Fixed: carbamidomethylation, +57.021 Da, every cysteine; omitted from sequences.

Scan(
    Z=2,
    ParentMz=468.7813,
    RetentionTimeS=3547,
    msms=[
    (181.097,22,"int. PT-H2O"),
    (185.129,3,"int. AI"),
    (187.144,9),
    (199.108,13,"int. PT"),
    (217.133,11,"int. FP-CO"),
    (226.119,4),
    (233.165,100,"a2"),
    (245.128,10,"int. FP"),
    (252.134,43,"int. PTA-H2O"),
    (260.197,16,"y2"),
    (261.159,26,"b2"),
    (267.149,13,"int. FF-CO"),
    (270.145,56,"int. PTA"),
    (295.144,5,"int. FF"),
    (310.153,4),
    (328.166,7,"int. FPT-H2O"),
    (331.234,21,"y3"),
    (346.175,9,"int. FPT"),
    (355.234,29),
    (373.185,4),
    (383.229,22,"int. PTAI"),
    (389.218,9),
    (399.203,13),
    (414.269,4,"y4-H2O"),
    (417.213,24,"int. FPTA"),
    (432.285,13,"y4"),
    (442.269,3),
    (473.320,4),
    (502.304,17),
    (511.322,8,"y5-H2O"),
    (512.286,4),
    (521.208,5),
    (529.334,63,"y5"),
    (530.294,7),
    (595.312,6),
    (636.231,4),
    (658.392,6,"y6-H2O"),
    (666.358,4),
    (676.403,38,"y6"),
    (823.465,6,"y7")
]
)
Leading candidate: LFFPTAIK - 99%
PTMs: none | Elemental formula: C48H73N9O10 | Calculated monoisotopic mass: 935.5480 Da | Precursor error: +0.0 ppm | From protein: Dynein heavy chain (LMXM_13_1650, E9API9)

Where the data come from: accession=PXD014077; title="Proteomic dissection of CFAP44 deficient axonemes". The sample derives from Leishmania mexicana MHOM/GT/2001/U1103. Sample details: strain: MHOM/GT/2001/U1103 Cas9 T7; material: flagellar skeletons (axonemes) of promastigotes; genotype: parental (Cas9 T7); extract: detergent- and salt-insoluble flagellar skeleton fraction. Enzyme: trypsin. Mass spectrometer Q Exactive, fragmentation HCD.